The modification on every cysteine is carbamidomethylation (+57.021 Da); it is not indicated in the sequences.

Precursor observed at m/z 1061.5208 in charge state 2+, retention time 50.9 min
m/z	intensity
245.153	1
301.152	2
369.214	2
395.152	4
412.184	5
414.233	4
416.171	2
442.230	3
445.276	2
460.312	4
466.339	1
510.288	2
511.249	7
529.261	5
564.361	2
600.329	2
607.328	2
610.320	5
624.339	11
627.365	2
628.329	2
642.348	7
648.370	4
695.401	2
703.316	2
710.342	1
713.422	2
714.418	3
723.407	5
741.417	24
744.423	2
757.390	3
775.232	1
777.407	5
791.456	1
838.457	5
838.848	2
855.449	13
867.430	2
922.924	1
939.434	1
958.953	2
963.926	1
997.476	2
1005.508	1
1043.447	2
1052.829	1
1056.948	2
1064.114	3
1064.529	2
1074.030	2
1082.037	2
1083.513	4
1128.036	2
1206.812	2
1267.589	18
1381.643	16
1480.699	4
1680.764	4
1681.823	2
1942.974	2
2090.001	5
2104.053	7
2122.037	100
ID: GGDVISLVNPDDYEGMTVLK
How sure: 90%
Other candidates: none
PTMs: none
Elemental formula: C92H148N22O33S
Calculated monoisotopic mass: 2121.0300 Da
Bonds covered: 8 of 19
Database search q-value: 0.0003
Measured neutral mass: 2121.027 Da
Residues the ladder does not order: G1-I5, P10-Y13, G15-M16, T17-K20
Explained peaks: 2122.037 p; 741.417 b8; 1267.589 y11; 1381.643 y12; 855.449 b9; 624.339 b7-H2O; 642.348 b7; 511.249 b6-H2O; 777.407 y7; 723.407 b8-H2O; 529.261 b6; 1480.699 y13; 648.370 y6; 414.233 a5; 460.312 y4; 442.230 b5; 713.422 a8

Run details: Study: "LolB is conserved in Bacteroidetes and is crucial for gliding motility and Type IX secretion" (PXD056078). The sample originates from Flavobacterium johnsoniae. The proteins had been digested by trypsin. The measurements were made on timsTOF Pro.